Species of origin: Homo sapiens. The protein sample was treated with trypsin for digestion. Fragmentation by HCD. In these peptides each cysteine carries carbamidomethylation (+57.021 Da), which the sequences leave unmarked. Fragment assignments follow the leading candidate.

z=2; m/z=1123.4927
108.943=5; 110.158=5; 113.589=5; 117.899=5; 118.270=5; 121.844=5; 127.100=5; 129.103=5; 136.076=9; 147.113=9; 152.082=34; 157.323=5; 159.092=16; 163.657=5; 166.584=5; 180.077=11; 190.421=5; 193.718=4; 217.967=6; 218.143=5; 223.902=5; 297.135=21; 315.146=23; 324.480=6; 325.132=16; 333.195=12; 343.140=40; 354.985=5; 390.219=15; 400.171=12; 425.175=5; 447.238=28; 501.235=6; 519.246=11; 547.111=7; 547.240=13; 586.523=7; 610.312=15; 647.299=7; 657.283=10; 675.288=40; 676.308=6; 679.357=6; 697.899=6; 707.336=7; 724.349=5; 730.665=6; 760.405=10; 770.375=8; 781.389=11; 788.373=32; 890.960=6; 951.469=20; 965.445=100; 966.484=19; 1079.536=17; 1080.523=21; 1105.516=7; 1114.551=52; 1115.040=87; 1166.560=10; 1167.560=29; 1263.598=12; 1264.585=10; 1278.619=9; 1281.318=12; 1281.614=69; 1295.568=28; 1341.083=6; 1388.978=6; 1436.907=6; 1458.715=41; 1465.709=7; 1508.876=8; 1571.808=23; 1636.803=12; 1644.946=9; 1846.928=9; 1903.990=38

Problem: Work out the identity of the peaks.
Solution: 147.113 [y1], 333.195 [y2], 390.219 [y3], 447.238 [y4], 724.349 [y6], 965.445 [y9], 1295.568 [y12], 180.077 [b1], 343.140 [b2], 547.240 [b4], 675.288 [b5], 788.373 [b6], 129.103 [y1-H2O], 325.132 [b2-H2O], 657.283 [b5-H2O], 770.375 [b6-H2O], 152.082 [a1], 315.146 [a2], 647.299 [a5], 136.076 [imm Y], 159.092 [imm W]

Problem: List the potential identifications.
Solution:
  (ac)-HYGFQLYQSDPSGNYGGWK, firm, 99%

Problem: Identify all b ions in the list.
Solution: b1, b2, b4, b5 and b6.

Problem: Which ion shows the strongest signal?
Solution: m/z 965.445 = y9; the last 9 residues (PSGNYGGWK), charge 1+.